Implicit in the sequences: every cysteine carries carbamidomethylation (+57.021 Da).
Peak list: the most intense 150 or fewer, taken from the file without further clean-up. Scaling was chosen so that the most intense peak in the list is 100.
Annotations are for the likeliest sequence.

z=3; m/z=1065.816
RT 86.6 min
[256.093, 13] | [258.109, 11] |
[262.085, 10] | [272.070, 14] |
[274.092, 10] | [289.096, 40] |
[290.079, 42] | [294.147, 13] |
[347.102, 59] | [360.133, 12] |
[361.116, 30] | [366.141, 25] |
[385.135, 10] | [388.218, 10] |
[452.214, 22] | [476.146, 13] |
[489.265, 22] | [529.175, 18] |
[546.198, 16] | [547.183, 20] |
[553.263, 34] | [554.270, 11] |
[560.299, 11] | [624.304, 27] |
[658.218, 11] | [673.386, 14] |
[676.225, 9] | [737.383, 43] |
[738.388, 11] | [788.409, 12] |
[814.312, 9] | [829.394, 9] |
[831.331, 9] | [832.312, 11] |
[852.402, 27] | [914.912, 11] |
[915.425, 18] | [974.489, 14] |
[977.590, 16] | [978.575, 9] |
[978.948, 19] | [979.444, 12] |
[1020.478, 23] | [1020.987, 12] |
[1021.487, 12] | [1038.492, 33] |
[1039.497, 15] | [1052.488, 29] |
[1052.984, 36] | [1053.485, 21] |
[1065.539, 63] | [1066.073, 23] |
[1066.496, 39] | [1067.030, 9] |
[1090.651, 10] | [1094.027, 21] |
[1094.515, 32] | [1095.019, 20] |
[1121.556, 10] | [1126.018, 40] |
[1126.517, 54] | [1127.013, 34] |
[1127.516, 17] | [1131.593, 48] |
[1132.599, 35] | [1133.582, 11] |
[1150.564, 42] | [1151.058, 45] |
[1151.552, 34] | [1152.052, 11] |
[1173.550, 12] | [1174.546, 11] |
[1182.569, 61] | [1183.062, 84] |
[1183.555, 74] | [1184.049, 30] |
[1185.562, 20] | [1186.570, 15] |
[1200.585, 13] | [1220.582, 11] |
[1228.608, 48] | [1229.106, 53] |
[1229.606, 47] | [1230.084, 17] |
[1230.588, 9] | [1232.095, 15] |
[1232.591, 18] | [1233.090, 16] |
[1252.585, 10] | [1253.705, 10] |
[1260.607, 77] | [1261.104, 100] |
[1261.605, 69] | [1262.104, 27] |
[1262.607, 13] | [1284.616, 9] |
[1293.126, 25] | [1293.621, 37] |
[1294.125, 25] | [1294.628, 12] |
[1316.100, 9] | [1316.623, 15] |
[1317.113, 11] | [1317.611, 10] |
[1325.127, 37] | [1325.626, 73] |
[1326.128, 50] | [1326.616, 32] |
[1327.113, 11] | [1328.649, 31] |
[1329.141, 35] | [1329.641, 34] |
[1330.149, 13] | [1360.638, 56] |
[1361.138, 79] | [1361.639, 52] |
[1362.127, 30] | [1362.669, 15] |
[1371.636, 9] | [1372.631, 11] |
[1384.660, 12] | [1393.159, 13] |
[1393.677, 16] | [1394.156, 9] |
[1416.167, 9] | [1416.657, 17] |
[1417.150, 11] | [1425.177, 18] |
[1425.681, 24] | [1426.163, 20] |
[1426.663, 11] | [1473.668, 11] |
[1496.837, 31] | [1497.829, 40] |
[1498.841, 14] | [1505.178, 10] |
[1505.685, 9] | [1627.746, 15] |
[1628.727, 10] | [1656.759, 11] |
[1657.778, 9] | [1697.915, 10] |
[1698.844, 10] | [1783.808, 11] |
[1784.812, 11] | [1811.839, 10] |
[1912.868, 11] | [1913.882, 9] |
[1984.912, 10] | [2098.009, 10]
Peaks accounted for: y2+ = 294.15; y4+ = 452.21; y5+ = 553.26; y6+ = 624.30; y7+ = 737.38; y8+ = 852.40; y9+ = 1038.49; y10+ = 1185.56; y11+ = 1371.64; y13+ = 1656.76; y15++ = 914.91; y16++ = 978.95; y17++ = 1052.49; y18++ = 1126.02; y19++ = 1182.57; y20++ = 1232.10; y21++ = 1260.61; y22++ = 1325.13; y23++ = 1360.64; y24++ = 1425.18; y25++ = 1505.18; b3+ = 347.10; b4+ = 476.15; b5+ = 547.18; b6+ = 676.23; b8+ = 832.31; y4-CH4SO+ = 388.22; y5-CH4SO+ = 489.27; y6-CH4SO+ = 560.30; y7-CH4SO+ = 673.39; y8-CH4SO+ = 788.41; y9-CH4SO+ = 974.49; y9-H2O+ = 1020.48; y10-CH4SO+ = 1121.56; y19-CH4SO++ = 1150.56; y19-H2O++ = 1173.55; y21-CH4SO++ = 1228.61; y22-CH4SO++ = 1293.13; y22-H2O++ = 1316.10; y22-NH3++ = 1316.62; y23-CH4SO++ = 1328.65; y24-CH4SO++ = 1393.16; y24-H2O++ = 1416.17; y24-NH3++ = 1416.66; b5-H2O+ = 529.18; b6-H2O+ = 658.22; b8-H2O+ = 814.31; internal AEG = 258.11; internal EC-CO = 262.09; internal EC-H2O = 272.07; internal EC = 290.08; internal CQ[+0.9840]A = 361.12; y5+ isotope = 554.27; y7+ isotope = 738.39; y16++ isotope = 979.44; y9-H2O+ isotope = 1021.49; y9+ isotope = 1039.50; y17++ isotope = 1052.98; y17++ 2nd isotope = 1053.49; y18++ isotope = 1126.52; y18++ 2nd isotope = 1127.01; y18++ 3rd isotope = 1127.52; y19-CH4SO++ isotope = 1151.06; y19-CH4SO++ 2nd isotope = 1151.55; y19-CH4SO++ 3rd isotope = 1152.05; y19++ isotope = 1183.06; y19++ 2nd isotope = 1183.56; y19++ 3rd isotope = 1184.05; y10+ isotope = 1186.57; y21-CH4SO++ isotope = 1229.11; y21-CH4SO++ 2nd isotope = 1229.61; y20++ isotope = 1232.59; y20++ 2nd isotope = 1233.09; y21++ isotope = 1261.10; y21++ 2nd isotope = 1261.61; y21++ 3rd isotope = 1262.10; y22-CH4SO++ isotope = 1293.62; y22-CH4SO++ 2nd isotope = 1294.13; y22-CH4SO++ 3rd isotope = 1294.63; y22++ isotope = 1325.63; y22++ 2nd isotope = 1326.13; y23-CH4SO++ isotope = 1329.14; y23-CH4SO++ 2nd isotope = 1329.64; y23-CH4SO++ 3rd isotope = 1330.15; y23++ isotope = 1361.14; y23++ 2nd isotope = 1361.64; y11+ isotope = 1372.63; y24-NH3++ isotope = 1417.15; y24++ isotope = 1425.68; y25++ isotope = 1505.69
Possible peptides: {"GECQ[+0.9840]AEGVLFFQGDREWFWDLATGTM[+15.9949]K": "medium, 70%", "GECQAEGVLFFQGDREWFWDLATGTM[+15.9949]K picked at isotope +1": "very low, 30%"}
Observed mass: 3194.426 Da

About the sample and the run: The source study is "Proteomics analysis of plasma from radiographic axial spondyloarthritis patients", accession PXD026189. Sample species: Homo sapiens. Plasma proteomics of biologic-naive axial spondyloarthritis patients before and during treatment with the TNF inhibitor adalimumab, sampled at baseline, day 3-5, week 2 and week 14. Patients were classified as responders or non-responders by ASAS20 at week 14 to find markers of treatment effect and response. Conditions of this sample: material: depleted plasma; treatment: adalimumab; clinical group: axial spondyloarthritis, non-responder. The peptides come from proteins digested with trypsin. Instrument of acquisition: Q Exactive HF.